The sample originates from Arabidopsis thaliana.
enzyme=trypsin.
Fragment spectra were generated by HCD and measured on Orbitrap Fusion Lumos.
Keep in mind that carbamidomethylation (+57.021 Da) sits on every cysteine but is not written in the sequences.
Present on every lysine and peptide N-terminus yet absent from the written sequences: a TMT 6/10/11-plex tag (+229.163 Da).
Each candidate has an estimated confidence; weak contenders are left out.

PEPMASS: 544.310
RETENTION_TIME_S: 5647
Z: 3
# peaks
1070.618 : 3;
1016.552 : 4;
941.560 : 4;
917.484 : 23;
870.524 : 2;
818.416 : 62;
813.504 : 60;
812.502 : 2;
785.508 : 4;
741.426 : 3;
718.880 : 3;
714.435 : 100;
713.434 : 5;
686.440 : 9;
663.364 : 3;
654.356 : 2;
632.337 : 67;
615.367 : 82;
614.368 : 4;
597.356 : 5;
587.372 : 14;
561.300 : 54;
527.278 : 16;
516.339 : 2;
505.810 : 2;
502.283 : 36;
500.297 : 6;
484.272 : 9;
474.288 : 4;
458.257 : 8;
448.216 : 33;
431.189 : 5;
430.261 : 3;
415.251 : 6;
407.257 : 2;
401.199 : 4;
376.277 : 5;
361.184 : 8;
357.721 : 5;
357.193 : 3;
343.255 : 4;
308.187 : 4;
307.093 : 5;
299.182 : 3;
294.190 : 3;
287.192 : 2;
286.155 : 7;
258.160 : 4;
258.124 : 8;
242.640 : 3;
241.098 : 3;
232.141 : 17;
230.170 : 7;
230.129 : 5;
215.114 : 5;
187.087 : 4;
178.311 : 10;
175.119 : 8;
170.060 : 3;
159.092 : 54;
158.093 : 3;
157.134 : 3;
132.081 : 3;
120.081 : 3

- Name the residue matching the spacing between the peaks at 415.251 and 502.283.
  The interval measures 87.032 and matches serine (S), residue mass 87.032.

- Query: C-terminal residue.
  Arginine, i.e. R.

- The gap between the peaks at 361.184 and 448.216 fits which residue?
  Here the gap is 87.032, a match for serine (S) with its residue mass of 87.032.

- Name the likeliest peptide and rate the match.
  GQSLVVWAISEGR
Certainty: 99%

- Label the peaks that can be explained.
  714.435 b5, 615.367 b4, 632.337 y6, 818.416 y7, 813.504 b6, 159.092 imm W, 561.300 y5, 502.283 b3, 448.216 y4, 917.484 y8, 232.141 y2, 587.372 a4, 686.440 a5, 484.272 b3-H2O, 258.124 int(WA), 175.119 y1, 361.184 y3, 286.155 int(VW), 230.170 tag ion, 415.251 b2, 431.189 y4-NH3, 597.356 b4-H2O, 215.114 y2-NH3, 230.129 int(WA-CO), 1016.552 y9, 785.508 a6, 401.199 y7-NH3^2, 474.288 a3, 258.160 int(VW-CO), 357.193 int(VWA), 158.093 y1-NH3, 1070.618 b8, 287.192 b1

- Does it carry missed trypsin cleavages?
  No missed sites.

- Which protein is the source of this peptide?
  Glutamate synthase 1 [NADH], chloroplastic (GLT1, Q9LV03), residues 2161 to 2173 (other genes whose proteins hold it: 3).